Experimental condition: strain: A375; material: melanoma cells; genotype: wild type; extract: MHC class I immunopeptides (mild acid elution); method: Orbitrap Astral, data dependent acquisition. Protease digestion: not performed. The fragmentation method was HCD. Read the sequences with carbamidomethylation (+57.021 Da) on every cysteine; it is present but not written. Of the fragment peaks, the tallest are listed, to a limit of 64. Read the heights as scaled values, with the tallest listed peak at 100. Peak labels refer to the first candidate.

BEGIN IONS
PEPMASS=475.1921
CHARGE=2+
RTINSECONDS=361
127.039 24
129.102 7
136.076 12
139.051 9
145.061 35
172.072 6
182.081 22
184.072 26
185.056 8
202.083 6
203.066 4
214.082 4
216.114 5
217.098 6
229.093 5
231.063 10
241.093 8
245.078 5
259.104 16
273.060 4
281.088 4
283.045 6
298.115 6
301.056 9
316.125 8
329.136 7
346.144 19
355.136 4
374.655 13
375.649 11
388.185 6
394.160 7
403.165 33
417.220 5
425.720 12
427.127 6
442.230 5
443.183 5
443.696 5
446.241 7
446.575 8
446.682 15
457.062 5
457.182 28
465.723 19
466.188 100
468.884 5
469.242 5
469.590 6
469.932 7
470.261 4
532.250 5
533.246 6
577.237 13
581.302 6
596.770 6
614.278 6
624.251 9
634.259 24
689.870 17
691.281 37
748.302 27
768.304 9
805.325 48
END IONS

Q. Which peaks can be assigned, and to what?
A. 182.081 -> y1+, 577.237 -> y6+, 634.259 -> y7+, 691.281 -> y8+, 346.144 -> y8++, 748.302 -> y9+, 374.655 -> y9++, 805.325 -> y10+, 403.165 -> y10++, 446.682 -> y11++, 145.061 -> b2+, 202.083 -> b3+, 259.104 -> b4+, 316.125 -> b5+, 624.251 -> b9+, 768.304 -> b11+, 394.160 -> y10-H2O++, 184.072 -> b3-H2O+, 241.093 -> b4-H2O+, 298.115 -> b5-H2O+, 355.136 -> b6-H2O+, 375.649 -> b11-H2O++, 466.188 -> precursor-H2O++, 172.072 -> GGG internal, 229.093 -> GGGG internal, 136.076 -> imm(Y)

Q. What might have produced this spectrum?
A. GSGGGGGGHGSY, probability 0.99